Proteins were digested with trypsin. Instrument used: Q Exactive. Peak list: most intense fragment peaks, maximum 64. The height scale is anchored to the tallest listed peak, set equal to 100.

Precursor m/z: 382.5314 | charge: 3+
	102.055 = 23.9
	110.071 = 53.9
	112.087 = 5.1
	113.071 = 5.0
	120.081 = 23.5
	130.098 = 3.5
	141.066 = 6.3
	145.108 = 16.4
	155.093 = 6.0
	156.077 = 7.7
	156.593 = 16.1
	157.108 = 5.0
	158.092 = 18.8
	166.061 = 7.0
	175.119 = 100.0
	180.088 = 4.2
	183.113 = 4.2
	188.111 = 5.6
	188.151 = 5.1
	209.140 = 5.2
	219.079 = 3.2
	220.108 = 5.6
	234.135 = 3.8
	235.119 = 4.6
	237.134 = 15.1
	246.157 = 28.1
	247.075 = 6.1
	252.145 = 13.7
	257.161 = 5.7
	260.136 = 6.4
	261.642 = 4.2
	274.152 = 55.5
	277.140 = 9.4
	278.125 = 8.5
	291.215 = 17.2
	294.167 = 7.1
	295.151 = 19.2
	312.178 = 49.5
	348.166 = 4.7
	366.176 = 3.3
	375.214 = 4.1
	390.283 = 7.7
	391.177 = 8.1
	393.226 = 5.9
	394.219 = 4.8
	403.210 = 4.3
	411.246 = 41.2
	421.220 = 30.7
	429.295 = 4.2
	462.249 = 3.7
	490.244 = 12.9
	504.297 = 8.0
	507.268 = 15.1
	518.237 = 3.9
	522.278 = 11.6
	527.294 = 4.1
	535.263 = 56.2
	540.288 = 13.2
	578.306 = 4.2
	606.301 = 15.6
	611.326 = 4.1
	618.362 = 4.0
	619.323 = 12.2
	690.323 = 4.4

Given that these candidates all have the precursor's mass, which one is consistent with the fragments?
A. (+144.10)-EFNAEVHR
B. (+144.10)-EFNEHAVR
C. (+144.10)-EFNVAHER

(A)
b and y ions matched: 10 for A, 5 for B and 5 for C.

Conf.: very strong, 99%
Matched peaks:
175.119,y1
312.178,y2
156.593,y2^2+
411.246,y3
540.288,y4
611.326,y5
274.152,b1
421.220,b2
535.263,b3
606.301,b4
157.108,y1-H2O
158.092,y1-NH3
294.167,y2-H2O
295.151,y2-NH3
394.219,y3-NH3
522.278,y4-H2O
261.642,y4-H2O^2+
403.210,b2-H2O
518.237,b3-NH3
246.157,a1
393.226,a2
507.268,a3
578.306,a4
209.140,VH-CO internal
237.134,VH internal
348.166,EVH-H2O internal
366.176,EVH internal
102.055,Imm-E
110.071,Imm-H
112.087,Imm-R-NH3
120.081,Imm-F
145.108,tag ion